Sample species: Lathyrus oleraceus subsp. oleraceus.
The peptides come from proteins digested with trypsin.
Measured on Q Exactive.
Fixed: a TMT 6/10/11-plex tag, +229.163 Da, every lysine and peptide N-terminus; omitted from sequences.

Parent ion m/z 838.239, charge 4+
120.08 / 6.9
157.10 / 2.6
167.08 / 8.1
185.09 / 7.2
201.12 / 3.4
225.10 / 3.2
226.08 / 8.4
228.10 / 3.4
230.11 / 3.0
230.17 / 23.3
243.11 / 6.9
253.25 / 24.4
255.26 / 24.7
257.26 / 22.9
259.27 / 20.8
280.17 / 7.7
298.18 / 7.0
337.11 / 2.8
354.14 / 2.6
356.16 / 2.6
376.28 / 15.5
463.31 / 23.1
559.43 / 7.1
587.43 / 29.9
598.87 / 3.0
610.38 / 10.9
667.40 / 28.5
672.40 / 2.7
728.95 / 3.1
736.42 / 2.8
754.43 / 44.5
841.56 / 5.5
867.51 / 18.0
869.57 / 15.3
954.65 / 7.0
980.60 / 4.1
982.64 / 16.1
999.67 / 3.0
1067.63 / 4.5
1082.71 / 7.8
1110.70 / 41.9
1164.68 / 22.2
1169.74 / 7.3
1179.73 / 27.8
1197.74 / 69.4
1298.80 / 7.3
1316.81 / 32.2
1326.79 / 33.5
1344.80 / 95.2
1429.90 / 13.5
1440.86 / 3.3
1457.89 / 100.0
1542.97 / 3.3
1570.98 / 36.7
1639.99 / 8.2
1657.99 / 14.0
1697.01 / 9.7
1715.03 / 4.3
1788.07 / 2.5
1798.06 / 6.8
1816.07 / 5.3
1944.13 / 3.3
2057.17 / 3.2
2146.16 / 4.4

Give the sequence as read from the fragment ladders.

Precursor at m/z 838.239 and 4+, hence neutral mass 3348.927 Da.

Take water plus a proton (19.018) as the start and read the y series from the C-terminus:
y1 376.28: +357.26 = K(+229.16)
y2 463.31: +87.03 = S
y3 610.38: +147.07 = F
y4 667.40: +57.02 = G
y5 754.43: +87.03 = S
y6 867.51: +113.08 = L/I
y7 980.60: +113.09 = L/I
y8 1067.63: +87.03 = S
y9 1164.68: +97.05 = P
From the final y ion to the full peptide (MH+): 2185.25 = an unread stretch

b ions, from the N-terminus, starting at a proton (1.007):
b1 587.43: +586.42 = K(+229.16) with the terminal +229.16
b? 869.57: +282.14 = an unread stretch
b? 982.64: +113.07 = L/I
b? 1110.70: +128.06 = Q
b? 1197.74: +87.04 = S
b? 1344.80: +147.06 = F
b? 1457.89: +113.09 = L/I
b? 1570.98: +113.09 = L/I
b? 1657.99: +87.01 = S
b? 1715.03: +57.04 = G
b? 1816.07: +101.04 = T
b? 1944.13: +128.06 = Q

Joining the ladders at b 1944.13 and y 1164.68: 242.13 = perhaps E + L/I (order unknown)

Sequence with mass gaps: K[282.14 Da]LQSFLLSGTQ[242.13 Da]PSLLSGFSK. L stands for leucine or isoleucine, which have the same mass.

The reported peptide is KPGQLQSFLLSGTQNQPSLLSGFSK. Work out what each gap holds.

282.14 = PGQ (calculated 282.133)
242.13 = NQ (calculated 242.102)
Its calculated mass is 3348.901 Da, and the precursor gives 3348.927.

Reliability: 99%
Marked peaks: 120.08 [Imm-F], 157.10 [internal PS-CO], 167.08 [internal PS-H2O], 185.09 [internal PS], 201.12 [internal LS], 230.11 [internal TQ], 230.17 [cleaved tag], 243.11 [internal QN], 280.17 [internal PSL-H2O], 298.18 [internal PSL], 376.28 [y1], 463.31 [y2], 559.43 [a1], 587.43 [b1], 610.38 [y3], 667.40 [y4], 736.42 [y5-H2O], 754.43 [y5], 841.56 [a4], 867.51 [y6], 869.57 [b4], 954.65 [a5], 980.60 [y7], 982.64 [b5], 1067.63 [y8], 1082.71 [a6], 1110.70 [b6], 1164.68 [y9], 1169.74 [a7], 1179.73 [b7-H2O], 1197.74 [b7], 1316.81 [a8], 1326.79 [b8-H2O], 1344.80 [b8], 1429.90 [a9], 1440.86 [b9-NH3], 1457.89 [b9], 1542.97 [a10], 1570.98 [b10], 1639.99 [b11-H2O], 1657.99 [b11], 1697.01 [b12-H2O], 1715.03 [b12], 1788.07 [a13], 1798.06 [b13-H2O], 1816.07 [b13], 1944.13 [b14]